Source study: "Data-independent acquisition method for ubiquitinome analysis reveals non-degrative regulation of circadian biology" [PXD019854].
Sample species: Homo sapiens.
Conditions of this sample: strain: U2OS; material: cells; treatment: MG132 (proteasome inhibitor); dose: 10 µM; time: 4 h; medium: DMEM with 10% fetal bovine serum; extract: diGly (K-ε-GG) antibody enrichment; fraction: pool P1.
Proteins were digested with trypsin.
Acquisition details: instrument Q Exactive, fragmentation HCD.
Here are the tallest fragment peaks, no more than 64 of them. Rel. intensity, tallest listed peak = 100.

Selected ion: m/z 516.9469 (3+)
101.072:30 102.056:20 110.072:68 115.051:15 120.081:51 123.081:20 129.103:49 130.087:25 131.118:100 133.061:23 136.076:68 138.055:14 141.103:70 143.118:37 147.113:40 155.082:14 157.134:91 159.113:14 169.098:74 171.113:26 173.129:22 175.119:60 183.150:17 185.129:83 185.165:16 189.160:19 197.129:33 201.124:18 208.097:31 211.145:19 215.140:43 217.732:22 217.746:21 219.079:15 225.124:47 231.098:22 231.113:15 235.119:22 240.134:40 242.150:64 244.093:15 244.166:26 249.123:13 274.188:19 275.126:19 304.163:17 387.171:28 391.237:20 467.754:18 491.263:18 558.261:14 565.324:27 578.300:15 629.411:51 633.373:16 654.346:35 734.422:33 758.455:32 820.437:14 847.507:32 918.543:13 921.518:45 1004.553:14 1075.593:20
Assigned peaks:
101.072	immonium Q
102.056	immonium E
136.076	immonium Y
175.119	y1
225.124	b2-NH3
240.134	PAA internal
242.150	b2
274.188	y2
387.171	PAAM[+15.9949] internal
629.411	y4
654.346	y10++
758.455	y5
921.518	y6
1004.553	y7-CH4SO
1075.593	y8-CH4SO
ID: LQPAAM[+15.9949]YEIK[+114.0429]VR (high)
Mods: oxidation on M6 and a diglycine remnant of ubiquitin on K10
Matched intensity: 28%
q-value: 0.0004
From protein: Interleukin-7 receptor subunit alpha (IL7R, P16871)
Position in protein: 195-206
Protein's organism: Homo sapiens
Observed mass: 1547.819 Da
Order taken from the database: L1-Q2, P3-M6, I9-K10